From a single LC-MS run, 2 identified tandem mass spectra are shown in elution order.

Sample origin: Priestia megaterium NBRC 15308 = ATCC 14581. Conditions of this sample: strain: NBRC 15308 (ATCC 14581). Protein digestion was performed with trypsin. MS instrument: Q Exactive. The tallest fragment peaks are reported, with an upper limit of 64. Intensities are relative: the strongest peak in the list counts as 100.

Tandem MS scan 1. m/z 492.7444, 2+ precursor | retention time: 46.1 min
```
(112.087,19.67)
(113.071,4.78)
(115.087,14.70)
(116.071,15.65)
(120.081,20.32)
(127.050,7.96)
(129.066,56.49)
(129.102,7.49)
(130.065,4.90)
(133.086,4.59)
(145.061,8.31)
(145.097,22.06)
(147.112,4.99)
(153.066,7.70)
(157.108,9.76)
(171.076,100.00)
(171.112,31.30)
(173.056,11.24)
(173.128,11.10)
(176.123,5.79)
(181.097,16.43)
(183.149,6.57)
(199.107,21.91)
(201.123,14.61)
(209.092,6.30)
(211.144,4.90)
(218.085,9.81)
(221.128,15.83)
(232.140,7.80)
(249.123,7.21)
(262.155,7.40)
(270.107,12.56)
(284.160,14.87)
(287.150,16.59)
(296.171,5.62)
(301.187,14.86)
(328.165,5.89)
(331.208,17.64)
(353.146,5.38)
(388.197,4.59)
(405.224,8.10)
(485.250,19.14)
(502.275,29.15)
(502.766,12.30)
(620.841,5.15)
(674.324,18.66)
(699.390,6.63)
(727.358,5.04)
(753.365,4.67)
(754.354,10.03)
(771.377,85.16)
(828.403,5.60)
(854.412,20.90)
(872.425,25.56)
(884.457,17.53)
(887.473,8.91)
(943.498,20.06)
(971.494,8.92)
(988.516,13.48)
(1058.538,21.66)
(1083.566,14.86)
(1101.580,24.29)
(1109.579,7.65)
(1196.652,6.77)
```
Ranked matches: {"(-17.03)-QPGSSIMPGK": "90%"}
Protein's organism: Priestia megaterium
Residues whose order the peaks leave open: Q1-P2, G3-S4, S5-M7, P8-G9
Peaks accounted for:
```
(112.087,19.67) [n/a]
(113.071,4.78) [n/a]
(115.087,14.70) [n/a]
(116.071,15.65) [n/a]
(120.081,20.32) [n/a]
(127.050,7.96) [n/a]
(129.066,56.49) [n/a]
(129.102,7.49) [y1-H2O]
(130.065,4.90) [n/a]
(133.086,4.59) [n/a]
(145.061,8.31) [n/a]
(145.097,22.06) [n/a]
(147.112,4.99) [y1]
(153.066,7.70) [n/a]
(157.108,9.76) [n/a]
(171.076,100.00) [n/a]
(171.112,31.30) [n/a]
(173.056,11.24) [n/a]
(173.128,11.10) [n/a]
(176.123,5.79) [n/a]
(181.097,16.43) [a2]
(183.149,6.57) [n/a]
(199.107,21.91) [n/a]
(201.123,14.61) [n/a]
(209.092,6.30) [b2]
(211.144,4.90) [n/a]
(218.085,9.81) [n/a]
(221.128,15.83) [n/a]
(232.140,7.80) [n/a]
(249.123,7.21) [n/a]
(262.155,7.40) [n/a]
(270.107,12.56) [n/a]
(284.160,14.87) [y3-NH3]
(287.150,16.59) [n/a]
(296.171,5.62) [n/a]
(301.187,14.86) [y3]
(328.165,5.89) [n/a]
(331.208,17.64) [n/a]
(353.146,5.38) [b4]
(388.197,4.59) [n/a]
(405.224,8.10) [n/a]
(485.250,19.14) [n/a]
(502.275,29.15) [n/a]
(502.766,12.30) [n/a]
(620.841,5.15) [n/a]
(674.324,18.66) [n/a]
(699.390,6.63) [n/a]
(727.358,5.04) [n/a]
(753.365,4.67) [n/a]
(754.354,10.03) [n/a]
(771.377,85.16) [n/a]
(828.403,5.60) [n/a]
(854.412,20.90) [n/a]
(872.425,25.56) [n/a]
(884.457,17.53) [n/a]
(887.473,8.91) [n/a]
(943.498,20.06) [n/a]
(971.494,8.92) [n/a]
(988.516,13.48) [n/a]
(1058.538,21.66) [n/a]
(1083.566,14.86) [n/a]
(1101.580,24.29) [n/a]
(1109.579,7.65) [n/a]
(1196.652,6.77) [n/a]
```

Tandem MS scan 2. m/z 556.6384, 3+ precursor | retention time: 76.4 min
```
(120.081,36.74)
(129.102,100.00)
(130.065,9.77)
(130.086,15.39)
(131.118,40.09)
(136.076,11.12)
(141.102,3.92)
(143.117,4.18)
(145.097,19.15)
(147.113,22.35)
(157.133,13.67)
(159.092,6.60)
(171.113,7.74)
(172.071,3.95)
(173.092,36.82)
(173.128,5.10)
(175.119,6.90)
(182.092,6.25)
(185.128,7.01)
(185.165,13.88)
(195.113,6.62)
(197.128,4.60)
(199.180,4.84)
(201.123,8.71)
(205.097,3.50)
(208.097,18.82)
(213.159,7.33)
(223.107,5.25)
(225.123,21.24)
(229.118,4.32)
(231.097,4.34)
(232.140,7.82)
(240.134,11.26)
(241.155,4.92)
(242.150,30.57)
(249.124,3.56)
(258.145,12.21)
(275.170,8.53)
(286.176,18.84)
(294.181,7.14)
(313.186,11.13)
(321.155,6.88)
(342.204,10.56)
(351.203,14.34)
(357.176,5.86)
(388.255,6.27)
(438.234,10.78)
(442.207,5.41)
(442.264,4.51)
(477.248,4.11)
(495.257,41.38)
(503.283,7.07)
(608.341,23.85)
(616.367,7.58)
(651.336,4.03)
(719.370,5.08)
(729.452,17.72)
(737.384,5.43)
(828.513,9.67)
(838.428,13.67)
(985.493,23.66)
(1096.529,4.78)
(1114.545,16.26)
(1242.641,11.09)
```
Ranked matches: {"LQAIKEFTELGSGFK": "99%"}
Protein's organism: Priestia megaterium
Residues whose order the peaks leave open: L1-Q2
Peaks accounted for:
```
(120.081,36.74) [Imm-F]
(129.102,100.00) [y1-H2O]
(130.065,9.77) [n/a]
(130.086,15.39) [y1-NH3]
(131.118,40.09) [n/a]
(136.076,11.12) [n/a]
(141.102,3.92) [n/a]
(143.117,4.18) [n/a]
(145.097,19.15) [n/a]
(147.113,22.35) [y1]
(157.133,13.67) [n/a]
(159.092,6.60) [n/a]
(171.113,7.74) [n/a]
(172.071,3.95) [n/a]
(173.092,36.82) [n/a]
(173.128,5.10) [n/a]
(175.119,6.90) [n/a]
(182.092,6.25) [n/a]
(185.128,7.01) [n/a]
(185.165,13.88) [n/a]
(195.113,6.62) [n/a]
(197.128,4.60) [n/a]
(199.180,4.84) [n/a]
(201.123,8.71) [n/a]
(205.097,3.50) [n/a]
(208.097,18.82) [n/a]
(213.159,7.33) [n/a]
(223.107,5.25) [n/a]
(225.123,21.24) [b2-NH3]
(229.118,4.32) [n/a]
(231.097,4.34) [n/a]
(232.140,7.82) [n/a]
(240.134,11.26) [int LGS-H2O]
(241.155,4.92) [n/a]
(242.150,30.57) [b2]
(249.124,3.56) [n/a]
(258.145,12.21) [int LGS]
(275.170,8.53) [n/a]
(286.176,18.84) [n/a]
(294.181,7.14) [y2]
(313.186,11.13) [b3]
(321.155,6.88) [n/a]
(342.204,10.56) [b6 2+]
(351.203,14.34) [y3]
(357.176,5.86) [n/a]
(388.255,6.27) [n/a]
(438.234,10.78) [y4]
(442.207,5.41) [n/a]
(442.264,4.51) [int AIKE]
(477.248,4.11) [y5-H2O]
(495.257,41.38) [y5]
(503.283,7.07) [n/a]
(608.341,23.85) [y6]
(616.367,7.58) [n/a]
(651.336,4.03) [n/a]
(719.370,5.08) [y7-H2O]
(729.452,17.72) [n/a]
(737.384,5.43) [y7]
(828.513,9.67) [n/a]
(838.428,13.67) [y8]
(985.493,23.66) [y9]
(1096.529,4.78) [y10-H2O]
(1114.545,16.26) [y10]
(1242.641,11.09) [y11]
```
Apparently also in the isolation window: TALVLIDLQK/2 at m/z 557.35, with b2 (173.092); y2 (275.170); b3 (286.176); y3 (388.255); y4 (503.283); y5 (616.367); y6 (729.452); y7 (828.513)